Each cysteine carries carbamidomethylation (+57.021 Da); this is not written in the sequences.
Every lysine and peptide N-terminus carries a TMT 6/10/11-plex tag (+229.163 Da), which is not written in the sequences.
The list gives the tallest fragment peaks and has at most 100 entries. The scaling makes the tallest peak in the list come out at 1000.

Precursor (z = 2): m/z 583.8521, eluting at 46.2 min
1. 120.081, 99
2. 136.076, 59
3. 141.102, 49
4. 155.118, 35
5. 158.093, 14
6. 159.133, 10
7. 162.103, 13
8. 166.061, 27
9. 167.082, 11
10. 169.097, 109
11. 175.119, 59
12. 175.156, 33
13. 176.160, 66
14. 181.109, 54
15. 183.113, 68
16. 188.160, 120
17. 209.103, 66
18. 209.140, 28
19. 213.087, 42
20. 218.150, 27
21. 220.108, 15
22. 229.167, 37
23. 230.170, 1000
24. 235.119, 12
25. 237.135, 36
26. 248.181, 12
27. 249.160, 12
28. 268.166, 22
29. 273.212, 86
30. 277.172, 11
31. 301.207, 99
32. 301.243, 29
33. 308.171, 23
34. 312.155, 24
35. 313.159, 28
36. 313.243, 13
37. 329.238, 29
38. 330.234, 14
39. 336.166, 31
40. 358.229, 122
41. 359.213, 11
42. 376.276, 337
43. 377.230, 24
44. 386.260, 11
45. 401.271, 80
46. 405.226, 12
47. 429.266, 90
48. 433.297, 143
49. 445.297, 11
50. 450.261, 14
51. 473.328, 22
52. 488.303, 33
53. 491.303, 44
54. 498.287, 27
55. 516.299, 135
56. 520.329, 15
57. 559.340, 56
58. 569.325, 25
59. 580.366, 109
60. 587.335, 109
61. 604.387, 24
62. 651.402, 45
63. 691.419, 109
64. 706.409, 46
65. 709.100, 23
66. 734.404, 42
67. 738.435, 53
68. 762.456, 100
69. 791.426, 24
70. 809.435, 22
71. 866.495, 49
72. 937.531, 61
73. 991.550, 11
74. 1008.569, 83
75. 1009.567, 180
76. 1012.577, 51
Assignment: AGASAFGK 0.99
Mods: only the fixed ones | Formula: C47[13C]8H89N11[15N]2O14 | Theoretical neutral mass: 1165.6861 Da | Precursor error: +3.0 ppm | Organism: Mus musculus
Peak assignments: 120.081 Imm-F, 230.170 intact tag, 273.212 a1, 301.207 b1, 330.234 a2, 358.229 b2, 376.276 y1, 401.271 a3, 429.266 b3, 433.297 y2, 488.303 a4, 498.287 b4-18, 516.299 b4, 559.340 a5, 569.325 b5-18, 580.366 y3, 587.335 b5, 651.402 y4, 706.409 a6, 734.404 b6, 738.435 y5, 791.426 b7, 866.495 y7

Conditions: Organism(s): Mus musculus. Conditions of this sample: material: liver. Protease for the digest: trypsin. Which instrument? Q Exactive HF.